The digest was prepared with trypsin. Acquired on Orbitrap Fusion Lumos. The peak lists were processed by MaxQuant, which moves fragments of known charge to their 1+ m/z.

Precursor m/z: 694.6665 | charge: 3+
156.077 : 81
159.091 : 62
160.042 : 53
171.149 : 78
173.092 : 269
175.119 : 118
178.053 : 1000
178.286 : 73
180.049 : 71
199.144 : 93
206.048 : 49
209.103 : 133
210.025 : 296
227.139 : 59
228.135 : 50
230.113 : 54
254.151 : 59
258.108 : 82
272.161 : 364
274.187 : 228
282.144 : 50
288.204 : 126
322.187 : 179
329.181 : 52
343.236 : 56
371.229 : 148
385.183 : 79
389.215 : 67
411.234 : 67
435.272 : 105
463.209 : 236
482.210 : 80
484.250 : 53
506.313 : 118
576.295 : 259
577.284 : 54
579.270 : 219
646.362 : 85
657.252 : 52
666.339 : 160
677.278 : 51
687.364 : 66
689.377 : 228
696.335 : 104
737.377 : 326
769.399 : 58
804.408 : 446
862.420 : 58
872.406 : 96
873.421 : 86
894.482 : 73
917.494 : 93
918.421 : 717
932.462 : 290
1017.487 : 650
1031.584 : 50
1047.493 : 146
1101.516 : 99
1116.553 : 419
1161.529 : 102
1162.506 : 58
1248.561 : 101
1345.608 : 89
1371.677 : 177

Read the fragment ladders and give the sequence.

Taking the precursor at m/z 694.6665 with its charge of 3+, we get a neutral mass of 2080.978 Da.

y series, C-terminal end first, starting from the mass of water plus a proton (19.018):
y1 175.119: +156.101 = R
y3 463.209: +288.090 = a gap that may be C(+57.02) + Q (this step gives no order)
y4 576.295: +113.086 = L/I
y5 689.377: +113.082 = L/I
y6 804.408: +115.031 = D
y(n) 932.462: +128.054 = a gap that may be Q, or A + G (this step gives no order)
y(n) 1047.493: +115.031 = tentatively D
y(n) 1161.529: +114.036 = N
y(n) 1248.561: +87.032 = S
y(n) 1345.608: +97.047 = P
From the last y ion to the intact peptide (MH+): 736.38 = a gap of unknown composition

b ladder, starting at 1.007 for a proton, read from the N-terminus:
b2 209.103: +208.096 = a gap that may be A + H (this step gives no order)
b3 322.187: +113.084 = L/I
b4 435.272: +113.085 = L/I
b5 506.313: +71.041 = A
b6 666.339: +160.026 = C(+57.02)
b7 737.377: +71.038 = A

Result: [gap 208.096]LLAC[Carbamidomethyl]APSN[gap 115.031][gap 128.054]DLL[gap 288.090]R, incomplete where a mass is shown. Leu and Ile weigh the same, so both are written L.

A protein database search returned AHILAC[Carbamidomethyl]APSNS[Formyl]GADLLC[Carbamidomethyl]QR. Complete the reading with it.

AH weighs 208.096, for the gap of 208.096.
S[Formyl] weighs 115.027, for the gap of 115.031.
GA weighs 128.059, for the gap of 128.054.
C[Carbamidomethyl]Q weighs 288.089, for the gap of 288.090.
Total: 2080.978 Da calculated, 2080.978 Da from the precursor.

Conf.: good
Peak assignments: 175.119 -> y1 | 209.103 -> b2 | 322.187 -> b3 | 435.272 -> b4 | 463.209 -> y3 | 506.313 -> b5 | 576.295 -> y4 | 666.339 -> b6 | 689.377 -> y5 | 737.377 -> b7 | 804.408 -> y6 | 932.462 -> y8 | 1017.487 -> b10-H2O | 1047.493 -> y9 | 1161.529 -> y10 | 1248.561 -> y11 | 1345.608 -> y12